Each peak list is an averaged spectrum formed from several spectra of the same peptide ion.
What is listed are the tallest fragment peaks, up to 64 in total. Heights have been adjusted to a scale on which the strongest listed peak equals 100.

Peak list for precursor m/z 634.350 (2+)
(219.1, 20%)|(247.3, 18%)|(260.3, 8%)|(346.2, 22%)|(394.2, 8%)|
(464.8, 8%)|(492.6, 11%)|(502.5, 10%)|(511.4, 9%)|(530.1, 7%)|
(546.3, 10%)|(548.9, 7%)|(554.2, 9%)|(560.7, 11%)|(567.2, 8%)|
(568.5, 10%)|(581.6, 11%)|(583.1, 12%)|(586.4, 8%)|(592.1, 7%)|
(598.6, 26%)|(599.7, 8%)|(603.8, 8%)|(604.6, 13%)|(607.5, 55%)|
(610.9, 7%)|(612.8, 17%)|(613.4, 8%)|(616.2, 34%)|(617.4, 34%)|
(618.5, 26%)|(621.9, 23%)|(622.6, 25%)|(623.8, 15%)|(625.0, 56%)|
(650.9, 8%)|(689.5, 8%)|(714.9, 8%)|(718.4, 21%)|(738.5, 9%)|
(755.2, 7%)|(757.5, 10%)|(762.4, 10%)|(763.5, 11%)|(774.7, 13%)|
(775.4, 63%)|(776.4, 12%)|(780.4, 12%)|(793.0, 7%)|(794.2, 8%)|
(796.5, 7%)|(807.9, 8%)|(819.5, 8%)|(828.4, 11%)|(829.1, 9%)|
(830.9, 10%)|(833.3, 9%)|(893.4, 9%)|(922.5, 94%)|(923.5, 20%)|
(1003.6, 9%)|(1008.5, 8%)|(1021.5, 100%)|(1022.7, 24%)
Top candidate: FVVFGTEIDLK
Confidence in the match: secure
Chemical formula: C61H94N12O17
Monoisotopic mass: 1266.6860 Da
Matched intensity: 46%
Protein's organism: Schizosaccharomyces pombe
Explained peaks:
a2: 219.1
y2: 260.3
b3: 346.2
y9++: 511.4
y5: 617.4
p-H2O++: 625.0
y6: 718.4
b7-H2O: 762.4
y7: 775.4
y7 iso1: 776.4
b7: 780.4
b8: 893.4
y8: 922.5
y8 iso1: 923.5
y9-H2O: 1003.6
b9: 1008.5
y9: 1021.5

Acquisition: Origin (species): Schizosaccharomyces pombe. Note that fragmentation was by CID. Fragment masses are of low resolution, good to about 0.5 m/z.